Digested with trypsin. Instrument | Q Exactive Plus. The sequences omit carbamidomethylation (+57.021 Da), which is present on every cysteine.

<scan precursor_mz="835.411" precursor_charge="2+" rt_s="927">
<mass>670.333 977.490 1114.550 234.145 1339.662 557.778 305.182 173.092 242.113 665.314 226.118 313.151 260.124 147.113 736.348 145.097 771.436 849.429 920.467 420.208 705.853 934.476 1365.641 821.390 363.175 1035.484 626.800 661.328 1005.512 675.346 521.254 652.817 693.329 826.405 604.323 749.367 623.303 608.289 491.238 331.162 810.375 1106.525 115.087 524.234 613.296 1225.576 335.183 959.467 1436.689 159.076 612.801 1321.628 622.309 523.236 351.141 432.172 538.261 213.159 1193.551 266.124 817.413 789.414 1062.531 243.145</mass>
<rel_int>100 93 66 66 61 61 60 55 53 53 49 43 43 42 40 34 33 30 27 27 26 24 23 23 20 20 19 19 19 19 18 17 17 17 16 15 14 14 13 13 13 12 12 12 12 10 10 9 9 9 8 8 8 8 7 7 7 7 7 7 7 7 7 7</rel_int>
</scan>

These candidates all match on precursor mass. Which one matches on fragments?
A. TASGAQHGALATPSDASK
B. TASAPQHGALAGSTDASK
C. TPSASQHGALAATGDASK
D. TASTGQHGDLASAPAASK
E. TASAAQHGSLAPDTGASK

It is B, TASAPQHGALAGSTDASK.

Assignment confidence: very high, 99%
Annotation: 670.33 is y14++, 977.49 is y11+, 1114.55 is y12+, 234.15 is y2+, 1339.66 is y14+, 557.78 is y12++, 305.18 is y3+, 173.09 is b2+, 242.11 is b3-H2O+, 665.31 is y7+, 226.12 is internal PQ, 313.15 is b4-H2O+, 260.12 is b3+, 147.11 is y1+, 736.35 is y8+, 145.10 is a2+, 849.43 is y9+, 920.47 is y10+, 420.21 is y4+, 705.85 is y15++, 934.48 is b10+, 1365.64 is b15+, 821.39 is b9+, 363.18 is internal PQH, 661.33 is y14-H2O++, 1005.51 is b11+, 521.25 is y5+, 693.33 is b7+, 826.41 is precursor-H2O++, 604.32 is internal PQHGAL, 749.37 is y16++, 608.29 is y6+, 491.24 is internal PQHGA, 331.16 is b4+, 613.30 is y13-NH3++, 1225.58 is y13-NH3+, 1436.69 is b16+, 159.08 is internal AS, 612.80 is y13-H2O++, 538.26 is b6-H2O+, 266.12 is internal QH, 1062.53 is b12+